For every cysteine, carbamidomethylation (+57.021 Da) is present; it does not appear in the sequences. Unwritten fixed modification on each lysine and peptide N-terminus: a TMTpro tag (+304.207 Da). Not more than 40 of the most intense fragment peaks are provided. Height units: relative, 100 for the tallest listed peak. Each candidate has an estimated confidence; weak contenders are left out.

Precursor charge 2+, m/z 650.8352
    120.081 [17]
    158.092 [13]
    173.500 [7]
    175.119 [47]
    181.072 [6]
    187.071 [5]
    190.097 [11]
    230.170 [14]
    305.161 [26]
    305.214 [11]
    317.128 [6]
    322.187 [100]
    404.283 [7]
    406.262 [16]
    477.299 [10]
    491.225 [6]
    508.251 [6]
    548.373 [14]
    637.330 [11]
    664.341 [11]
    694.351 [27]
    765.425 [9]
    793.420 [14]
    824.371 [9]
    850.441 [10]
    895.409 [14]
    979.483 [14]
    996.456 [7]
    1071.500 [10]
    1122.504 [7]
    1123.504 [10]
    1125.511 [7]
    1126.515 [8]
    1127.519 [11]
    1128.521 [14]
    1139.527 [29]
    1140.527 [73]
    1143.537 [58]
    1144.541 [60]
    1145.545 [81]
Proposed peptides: {"TACGVGEFR": "99%"}
PTMs: only the fixed ones; Elemental formula: C49[13C]7H90N14[15N]2O17S; Calculated mass: 1299.6566 Da; Precursor error: -0.6 ppm; Share of listed intensity explained: 47%; Precursor neutral mass: 1299.656 Da
Fragment annotation: y1 = 175.119, y2 = 322.187, y4 = 508.251, y6 = 664.341, y7 = 824.371, y8 = 895.409, b1 = 406.262, b2 = 477.299, b3 = 637.330, b4 = 694.351, b5 = 793.420, b6 = 850.441, b7 = 979.483, y1-NH3 = 158.092, y2-NH3 = 305.161, y4-NH3 = 491.225, a5 = 765.425, internal GE = 187.071, internal CGV = 317.128, F immonium = 120.081, tag ion = 305.214

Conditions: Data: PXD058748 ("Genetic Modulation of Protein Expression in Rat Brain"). Species: Rattus norvegicus. Sample details: material: whole brain. Proteins were proteolysed with trypsin. Instrument: Orbitrap Fusion (fragmentation by HCD).